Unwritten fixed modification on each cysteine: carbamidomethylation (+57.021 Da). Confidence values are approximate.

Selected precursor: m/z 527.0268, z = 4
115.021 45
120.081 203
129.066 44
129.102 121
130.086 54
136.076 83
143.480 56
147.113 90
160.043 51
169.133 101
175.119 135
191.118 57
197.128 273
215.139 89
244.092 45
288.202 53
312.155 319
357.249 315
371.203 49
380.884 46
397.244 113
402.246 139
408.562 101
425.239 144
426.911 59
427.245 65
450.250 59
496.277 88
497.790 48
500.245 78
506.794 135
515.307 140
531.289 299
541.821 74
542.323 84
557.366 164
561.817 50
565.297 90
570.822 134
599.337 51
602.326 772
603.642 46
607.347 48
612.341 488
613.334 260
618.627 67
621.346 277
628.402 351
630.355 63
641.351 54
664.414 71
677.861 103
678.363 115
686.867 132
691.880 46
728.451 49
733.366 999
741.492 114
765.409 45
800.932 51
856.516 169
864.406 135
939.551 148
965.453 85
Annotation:
175.12	y1
288.20	y2
402.25	y3
531.29	y4
602.33	y5
733.37	y6
864.41	y7
965.45	y8
371.20	b3
500.25	b4
613.33	b5
450.25	b8^2
506.79	b9^2
570.82	b10^2
380.88	b10^3
621.35	b11^2
686.87	b12^2
120.08	b2-NH3^2
497.79	b9-H2O^2
561.82	b10-H2O^2
612.34	b11-H2O^2
677.86	b12-H2O^2
197.13	internal-TL-H2O
215.14	internal-TL
244.09	internal-EN
678.36	b12-H2O^2 isotope
Rank 1: RVDELKGTLQTMMAENIR (0.99)
Molecular formula: C87H153N27O29S2 | Monoisotopic mass: 2104.0769 Da | Intensity explained: 58% | Bond coverage: 13 of 17 | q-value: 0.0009 | Protein match: Chromosome condensation protein dpy-27 (dpy-27, P48996) | Location: 528-545 | Taxon: Caenorhabditis elegans | Residues the ladder does not order: R1-D3, K6-T8

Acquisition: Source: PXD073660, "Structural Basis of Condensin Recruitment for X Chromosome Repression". Species of origin: Caenorhabditis elegans. Recombinant proteins cross-linked with 0.5 mM BS3, cross-linked bands excised from SDS-PAGE, in-gel trypsin digest; Vanquish Neo with 50 cm µPAC Neo column, 60 min gradient; Orbitrap Ascend DDA, stepped HCD. The sample: treatment: BS3 cross-linking; dose: 0.5 mM BS3; extract: in-gel trypsin digest of cross-linked bands. The protease used was trypsin. Acquisition instrument: Orbitrap Ascend.